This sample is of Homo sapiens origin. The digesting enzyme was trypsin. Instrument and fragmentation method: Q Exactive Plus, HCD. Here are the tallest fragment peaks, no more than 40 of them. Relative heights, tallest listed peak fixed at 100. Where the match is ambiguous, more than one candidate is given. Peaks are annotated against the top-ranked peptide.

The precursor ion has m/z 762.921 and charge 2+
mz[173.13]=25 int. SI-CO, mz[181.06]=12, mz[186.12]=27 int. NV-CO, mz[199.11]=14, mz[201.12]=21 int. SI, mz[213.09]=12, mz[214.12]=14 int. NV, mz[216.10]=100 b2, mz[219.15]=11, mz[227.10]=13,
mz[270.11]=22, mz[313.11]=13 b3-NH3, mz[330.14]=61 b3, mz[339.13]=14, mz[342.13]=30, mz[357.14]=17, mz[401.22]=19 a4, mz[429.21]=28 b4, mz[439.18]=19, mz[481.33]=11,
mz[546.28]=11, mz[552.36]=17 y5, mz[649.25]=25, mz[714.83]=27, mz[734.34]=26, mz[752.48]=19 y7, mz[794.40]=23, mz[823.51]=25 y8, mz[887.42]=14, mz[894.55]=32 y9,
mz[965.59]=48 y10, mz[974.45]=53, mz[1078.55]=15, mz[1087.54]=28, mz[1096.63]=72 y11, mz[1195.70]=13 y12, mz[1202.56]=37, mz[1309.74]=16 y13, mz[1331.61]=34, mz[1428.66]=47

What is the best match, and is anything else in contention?
SQNVMAAASIANIVK[+8.0142]
Match probability: 99%
Lower-ranked matches: none in contention

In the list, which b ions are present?
b2, b3 and b4.

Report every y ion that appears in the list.
y5, y7, y8, y9, y10, y11, y12 and y13.